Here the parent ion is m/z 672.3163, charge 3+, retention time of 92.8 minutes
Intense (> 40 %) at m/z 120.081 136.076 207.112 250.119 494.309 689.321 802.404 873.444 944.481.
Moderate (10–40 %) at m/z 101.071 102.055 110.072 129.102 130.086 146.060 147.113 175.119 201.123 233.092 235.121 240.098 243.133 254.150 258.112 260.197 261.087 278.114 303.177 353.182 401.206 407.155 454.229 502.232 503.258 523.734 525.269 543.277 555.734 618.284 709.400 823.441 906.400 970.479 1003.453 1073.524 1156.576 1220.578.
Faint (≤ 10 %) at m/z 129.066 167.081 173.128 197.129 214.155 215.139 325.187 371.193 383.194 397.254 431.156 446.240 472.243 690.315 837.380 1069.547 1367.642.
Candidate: NYEQLFSYM[Oxidation]NSQPHLK
Conf.: 99%
Chemical formula: C90H131N23O28S
Precursor mass error: +0.8 ppm
Bonds covered: 11 of 15
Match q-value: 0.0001
From protein: Alpha-mannosidase 2 (Man2a1, P27046)
Position in protein: 440-455
Assignments:
136.076	Y immonium
250.119	a2+
494.309	y4+
120.081	F immonium
129.102	y1-H2O+
278.114	b2+
147.113	y1+
823.441	y7+
353.182	int. EQL-H2O
970.479	y8+
407.155	b3+
110.072	H immonium
709.400	y6+
260.197	y2+
261.087	b2-NH3+
1220.578	y10+
101.071	Q immonium
102.055	E immonium
130.086	y1-NH3+
303.177	y5-NH3++
1156.576	y10-CH4SO+
397.254	y3+
371.193	int. EQL
1069.547	y9-CH4SO+
1367.642	y11+
Probably co-isolated: ASLEAAIADAEQR [z=2] - y1+ 175.119, b4+ 401.206, b5+ 472.243, y4+ 503.258, b6+ 543.277, y5+ 618.284, y6+ 689.321, y7+ 802.404, y8+ 873.444, y9+ 944.481, y10+ 1073.524

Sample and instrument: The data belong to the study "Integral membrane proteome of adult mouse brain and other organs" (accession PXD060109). Taxonomy: Mus musculus. The proteins were cleaved with trypsin.